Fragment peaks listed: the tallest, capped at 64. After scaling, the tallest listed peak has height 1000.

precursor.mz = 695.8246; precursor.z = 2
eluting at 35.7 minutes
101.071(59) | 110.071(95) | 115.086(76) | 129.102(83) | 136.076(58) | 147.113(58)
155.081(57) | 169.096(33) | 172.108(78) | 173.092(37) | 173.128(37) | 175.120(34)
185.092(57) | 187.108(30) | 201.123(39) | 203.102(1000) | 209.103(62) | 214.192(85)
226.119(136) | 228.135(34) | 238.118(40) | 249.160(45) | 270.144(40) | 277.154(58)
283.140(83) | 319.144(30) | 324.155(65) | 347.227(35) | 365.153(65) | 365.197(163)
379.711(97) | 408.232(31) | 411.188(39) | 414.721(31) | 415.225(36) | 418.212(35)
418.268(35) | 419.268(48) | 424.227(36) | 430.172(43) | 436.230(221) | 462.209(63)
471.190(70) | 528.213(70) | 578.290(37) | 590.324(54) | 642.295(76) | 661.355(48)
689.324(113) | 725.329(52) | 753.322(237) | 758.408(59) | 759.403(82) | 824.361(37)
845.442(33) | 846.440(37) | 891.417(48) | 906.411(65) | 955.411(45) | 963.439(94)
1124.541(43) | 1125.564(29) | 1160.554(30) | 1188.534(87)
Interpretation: VQHAPPEM[Oxidation]GPQPS
Match confidence: 0.80
Alternatives: VQHAP[Oxidation]PEMGPQPS (0.15)
Ion assignments for the leading candidate:
imm Q	101.071
imm H	110.071
y2-18	185.092
y2	203.102
b2	228.135
internal GPQ	283.140
internal PPE	324.155
b3	365.197
a4	408.232
y4-17	411.188
b4-18	418.212
internal M[Oxidation]GPQ	430.172
b4	436.230
internal PPEM[Oxidation]	471.190
internal PPEM[Oxidation]G	528.213
y9-64	891.417
b8	906.411
y9	955.411
b9	963.439
b11-64	1124.541
a11	1160.554
b11	1188.534

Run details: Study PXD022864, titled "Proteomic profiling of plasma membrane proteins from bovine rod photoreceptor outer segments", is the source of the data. Species listed for the study: Bos taurus and Mus musculus. Sample details: material: retina serial section; section number: 3. For digestion, trypsin was used. Measured on Q Exactive HF (HCD).